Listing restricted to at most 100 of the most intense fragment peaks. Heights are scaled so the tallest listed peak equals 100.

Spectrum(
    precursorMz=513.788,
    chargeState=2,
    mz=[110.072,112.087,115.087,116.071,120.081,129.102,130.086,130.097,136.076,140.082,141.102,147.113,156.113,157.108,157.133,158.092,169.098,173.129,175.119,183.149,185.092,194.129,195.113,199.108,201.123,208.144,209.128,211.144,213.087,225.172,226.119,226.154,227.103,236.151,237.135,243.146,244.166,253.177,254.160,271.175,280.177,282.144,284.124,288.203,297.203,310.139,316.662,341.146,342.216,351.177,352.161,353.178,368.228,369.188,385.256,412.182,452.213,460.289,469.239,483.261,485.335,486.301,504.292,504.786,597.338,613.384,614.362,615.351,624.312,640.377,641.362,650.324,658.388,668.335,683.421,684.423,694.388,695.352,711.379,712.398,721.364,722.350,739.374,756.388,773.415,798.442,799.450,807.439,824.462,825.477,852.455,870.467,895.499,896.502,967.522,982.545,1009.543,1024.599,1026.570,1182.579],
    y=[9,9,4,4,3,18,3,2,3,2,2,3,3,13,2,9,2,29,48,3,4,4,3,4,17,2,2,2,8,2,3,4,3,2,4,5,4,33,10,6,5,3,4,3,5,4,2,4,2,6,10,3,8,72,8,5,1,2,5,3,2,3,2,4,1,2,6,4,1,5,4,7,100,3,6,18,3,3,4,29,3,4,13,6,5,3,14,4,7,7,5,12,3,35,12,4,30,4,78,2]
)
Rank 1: RPDPTTAIR
Match confidence: 0.99
Mods: none; Monoisotopic mass: 1025.5618 Da; Matched intensity: 51%; Bond coverage: 7 of 8; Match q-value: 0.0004; Measured neutral mass: 1025.561 Da; Residues the ladder does not order: P4-T5
Peak assignments: 658.39 is y6, 1026.57 is parent, 369.19 is b3, 175.12 is y1, 157.11 is y1-H2O, 739.37 is b7, 870.47 is y8, 254.16 is b2, 352.16 is b3-NH3, 112.09 is R-NH3 immonium, 158.09 is y1-NH3, 650.32 is b6-H2O, 824.46 is a8, 351.18 is b3-H2O, 271.18 is y2-NH3, 756.39 is y7-NH3, 852.46 is b8, 640.38 is y6-H2O, 773.42 is y7, 310.14 is internal-PDP, 711.38 is a7, 641.36 is y6-NH3, 722.35 is b7-NH3, 504.79 is parent-H2O 2+, 237.14 is b2-NH3, 721.36 is b7-H2O, 668.34 is b6, 288.20 is y2, 236.15 is b2-H2O, 342.22 is y3-NH3, 460.29 is y4

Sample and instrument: Species listed for the study: Spodoptera frugiperda and Trichoplusia ni. The proteins underwent trypsin digestion. Fragment m/z values are singly charged equivalents where a charge could be assigned, and as recorded otherwise.